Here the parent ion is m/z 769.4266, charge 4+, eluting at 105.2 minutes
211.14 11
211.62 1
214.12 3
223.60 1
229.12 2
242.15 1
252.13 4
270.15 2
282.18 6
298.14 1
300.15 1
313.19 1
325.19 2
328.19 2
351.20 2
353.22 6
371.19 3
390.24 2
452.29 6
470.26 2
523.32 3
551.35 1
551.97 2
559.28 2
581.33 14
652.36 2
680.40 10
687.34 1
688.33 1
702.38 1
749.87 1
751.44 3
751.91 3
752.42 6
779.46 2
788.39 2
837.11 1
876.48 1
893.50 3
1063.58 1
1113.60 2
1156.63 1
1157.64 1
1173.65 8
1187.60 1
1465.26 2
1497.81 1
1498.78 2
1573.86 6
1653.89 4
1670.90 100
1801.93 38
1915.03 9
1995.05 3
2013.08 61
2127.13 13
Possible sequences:
- VAPIAAVEVVNPLMPATVEAALLTQMNRR, 90%
Modified residues: none; Molecular formula: C135H232N38O39S2; Error: -0.2 ppm; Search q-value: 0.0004; From protein: Phosphate butyryltransferase (ptb, A0A0B6AJ28); Protein positions: 175-203; Species: Priestia megaterium; Neutral mass: 3073.677 Da
Peaks accounted for: {"y10": 1173.65, "y13++": 751.91, "y14": 1573.86, "y15": 1670.90, "y16": 1801.93, "y17": 1915.03, "b5": 452.29, "b6": 523.32, "b8": 751.44, "y4-NH3": 559.28, "y5-NH3": 687.34, "y6-NH3": 788.39, "y10-NH3": 1156.63, "y15-NH3": 1653.89, "y18-NH3": 1995.05, "int. PI": 211.14, "int. VN": 214.12, "int. VE": 229.12, "int. AAV": 242.15, "int. PAT-H2O": 252.13, "int. PAT": 270.15, "int. API": 282.18, "int. AVE": 300.15, "int. VVN": 313.19, "int. NPL": 325.19, "int. VEV": 328.19, "int. APIA": 353.22, "int. AAVE": 371.19, "int. PIAAVE": 581.33}

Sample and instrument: The sample originates from Priestia megaterium NBRC 15308 = ATCC 14581. Experimental condition: strain: NBRC 15308 (ATCC 14581). Digestion enzyme: trypsin. Mass spectrometer: Q Exactive.